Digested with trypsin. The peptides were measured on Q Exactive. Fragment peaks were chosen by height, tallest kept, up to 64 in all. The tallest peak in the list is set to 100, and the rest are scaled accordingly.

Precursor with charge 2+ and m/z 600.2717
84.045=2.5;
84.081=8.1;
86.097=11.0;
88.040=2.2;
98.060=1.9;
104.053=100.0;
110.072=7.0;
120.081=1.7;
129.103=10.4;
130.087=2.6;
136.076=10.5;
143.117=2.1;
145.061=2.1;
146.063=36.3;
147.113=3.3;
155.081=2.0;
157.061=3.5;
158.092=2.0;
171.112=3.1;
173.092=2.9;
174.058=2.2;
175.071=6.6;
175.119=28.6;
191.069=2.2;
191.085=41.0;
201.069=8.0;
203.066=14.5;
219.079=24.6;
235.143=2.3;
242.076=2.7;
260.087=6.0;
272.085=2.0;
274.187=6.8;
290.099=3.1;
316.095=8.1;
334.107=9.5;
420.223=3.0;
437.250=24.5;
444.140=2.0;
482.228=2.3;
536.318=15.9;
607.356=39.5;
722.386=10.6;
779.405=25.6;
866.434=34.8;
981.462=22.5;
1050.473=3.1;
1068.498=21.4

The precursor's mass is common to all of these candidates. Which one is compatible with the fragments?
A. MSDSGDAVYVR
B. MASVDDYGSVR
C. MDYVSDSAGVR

Answer: A
Matches among the b and y ions: 12 for A, 3 for B and 3 for C.

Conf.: near certain, 99%
What each peak is:
88.040 → immonium D
104.053 → immonium M
136.076 → immonium Y
143.117 → internal-AV-CO
145.061 → internal-SG
158.092 → y1-NH3
171.112 → internal-AV
175.071 → internal-SD-CO
175.119 → y1
191.085 → a2
201.069 → b2-H2O
203.066 → internal-SD
219.079 → b2
242.076 → internal-DSG-H2O
260.087 → internal-DSG
272.085 → internal-SDS-H2O
274.187 → y2
290.099 → internal-SDS
316.095 → b3-H2O
334.107 → b3
420.223 → y3-NH3
437.250 → y3
482.228 → y9-H2O^2
536.318 → y4
607.356 → y5
722.386 → y6
779.405 → y7
866.434 → y8
981.462 → y9
1068.498 → y10